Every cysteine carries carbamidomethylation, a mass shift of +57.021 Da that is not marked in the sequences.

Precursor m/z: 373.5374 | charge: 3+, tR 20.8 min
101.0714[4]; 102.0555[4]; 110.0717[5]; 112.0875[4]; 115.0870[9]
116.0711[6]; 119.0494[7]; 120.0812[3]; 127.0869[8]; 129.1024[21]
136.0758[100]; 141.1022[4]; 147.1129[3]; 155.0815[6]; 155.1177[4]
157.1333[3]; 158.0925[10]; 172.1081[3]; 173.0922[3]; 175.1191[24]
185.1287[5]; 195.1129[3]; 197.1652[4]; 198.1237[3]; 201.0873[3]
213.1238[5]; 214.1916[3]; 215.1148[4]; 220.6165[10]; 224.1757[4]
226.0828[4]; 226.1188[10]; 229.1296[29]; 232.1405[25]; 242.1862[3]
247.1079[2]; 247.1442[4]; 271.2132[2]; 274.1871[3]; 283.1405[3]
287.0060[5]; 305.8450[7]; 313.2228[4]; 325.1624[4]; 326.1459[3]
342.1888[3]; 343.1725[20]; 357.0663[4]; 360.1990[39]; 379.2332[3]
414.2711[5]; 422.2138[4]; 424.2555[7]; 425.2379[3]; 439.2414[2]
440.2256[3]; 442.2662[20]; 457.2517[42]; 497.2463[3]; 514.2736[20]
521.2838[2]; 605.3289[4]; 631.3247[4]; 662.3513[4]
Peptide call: KLAEYGPQGR - very strong, 99%
Formula: C49H79N15O15
Share of listed intensity explained: 79%
Cleavages seen: 8 of 9
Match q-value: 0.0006
From protein: Calcium-activated chloride channel regulator 1 (CLCA1, A8K7I4)
Stretches of unproven order: K1-L2
Ion assignments: 136.0758 [Y immonium], 457.2517 [y4], 360.1990 [y3], 229.1296 [y4++], 232.1405 [y2], 175.1191 [y1], 343.1725 [y3-NH3], 442.2662 [b4], 514.2736 [y5], 158.0925 [y1-NH3], 220.6165 [y4-NH3++], 226.1188 [internal-PQ], 127.0869 [internal-GP-CO], 424.2555 [b4-H2O], 155.0815 [internal-GP], 213.1238 [b4-NH3++], 185.1287 [internal-LA], 414.2711 [a4], 215.1148 [y2-NH3], 605.3289 [b5], 224.1757 [b2-H2O], 102.0555 [E immonium], 101.0714 [Q immonium], 112.0875 [R-NH3 immonium], 313.2228 [b3], 662.3513 [b6], 440.2256 [y4-NH3], 173.0922 [internal-AE-CO], 342.1888 [y3-H2O], 497.2463 [y5-NH3], 242.1862 [b2], 425.2379 [b4-NH3], 157.1333 [internal-LA-CO], 198.1237 [internal-PQ-CO], 201.0873 [internal-AE], 214.1916 [a2], 283.1405 [internal-GPQ], 439.2414 [y4-H2O]

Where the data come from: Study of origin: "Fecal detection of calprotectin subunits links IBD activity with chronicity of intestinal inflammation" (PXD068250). The biological material was derived from Homo sapiens. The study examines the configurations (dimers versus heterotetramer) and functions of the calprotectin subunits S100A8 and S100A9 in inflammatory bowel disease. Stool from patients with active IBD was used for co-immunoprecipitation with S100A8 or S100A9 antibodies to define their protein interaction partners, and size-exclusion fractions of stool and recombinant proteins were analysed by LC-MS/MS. Peptides were generated by digestion with trypsin. Instrument used: Orbitrap Eclipse. Fragmentation used: HCD.